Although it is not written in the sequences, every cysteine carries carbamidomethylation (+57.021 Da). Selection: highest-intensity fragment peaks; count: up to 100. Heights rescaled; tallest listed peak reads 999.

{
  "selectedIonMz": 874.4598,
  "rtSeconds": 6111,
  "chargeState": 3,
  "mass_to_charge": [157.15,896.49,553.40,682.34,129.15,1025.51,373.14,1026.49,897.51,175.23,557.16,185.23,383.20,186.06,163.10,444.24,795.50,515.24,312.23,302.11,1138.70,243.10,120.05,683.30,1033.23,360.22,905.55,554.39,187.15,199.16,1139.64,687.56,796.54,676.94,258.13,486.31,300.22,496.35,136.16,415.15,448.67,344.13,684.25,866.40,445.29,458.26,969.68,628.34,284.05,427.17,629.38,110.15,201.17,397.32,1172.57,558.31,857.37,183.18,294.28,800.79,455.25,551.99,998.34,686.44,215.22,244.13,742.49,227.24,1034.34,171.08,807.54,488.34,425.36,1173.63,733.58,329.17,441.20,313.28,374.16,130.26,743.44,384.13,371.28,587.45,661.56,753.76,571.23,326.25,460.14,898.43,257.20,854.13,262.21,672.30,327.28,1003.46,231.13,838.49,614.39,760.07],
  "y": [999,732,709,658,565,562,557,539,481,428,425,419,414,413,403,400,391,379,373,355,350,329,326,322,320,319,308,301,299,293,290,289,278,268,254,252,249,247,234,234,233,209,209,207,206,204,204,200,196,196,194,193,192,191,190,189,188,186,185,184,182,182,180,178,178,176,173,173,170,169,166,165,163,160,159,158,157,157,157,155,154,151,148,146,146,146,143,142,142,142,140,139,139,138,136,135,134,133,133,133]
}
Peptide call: AIDDAAAGKPFDPTLLETLEGLAHR
Certainty: very strong, 99%
Molecular formula: C116H185N31O38
Calculated monoisotopic mass: 2620.3497 Da
Mass error: +3.0 ppm
Matched intensity: 42%
Cleavages seen: 17 of 24
Ion assignments:
- 175.23: y_1
- 312.23: y_2
- 383.20: y_3
- 496.35: y_4
- 553.40: y_5
- 682.34: y_6
- 795.50: y_7
- 896.49: y_8
- 1025.51: y_9
- 1138.70: y_10
- 1033.23: y_19²⁺
- 185.23: b_2
- 300.22: b_3
- 415.15: b_4
- 486.31: b_5
- 557.16: b_6
- 628.34: b_7
- 1172.57: b_12
- 742.49: b_15²⁺
- 157.15: a_2 or y_1-H2O
- 676.94: y_12²⁺ or b_14-H2O²⁺
- 110.15: Imm-H
- 120.05: Imm-F
- 384.13: y_3 M+1
- 554.39: y_5 M+1
- 558.31: b_6 M+1
- 683.30: y_6 M+1
- 897.51: y_8 M+1
- 1139.64: y_10 M+1
- 1173.63: b_12 M+1

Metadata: The sample was taken from Salmonella phage SPN3US. Proteolytic enzyme: trypsin. The peptides were measured on Orbitrap Fusion Lumos. The fragment scans are low resolution (about ±0.5 m/z).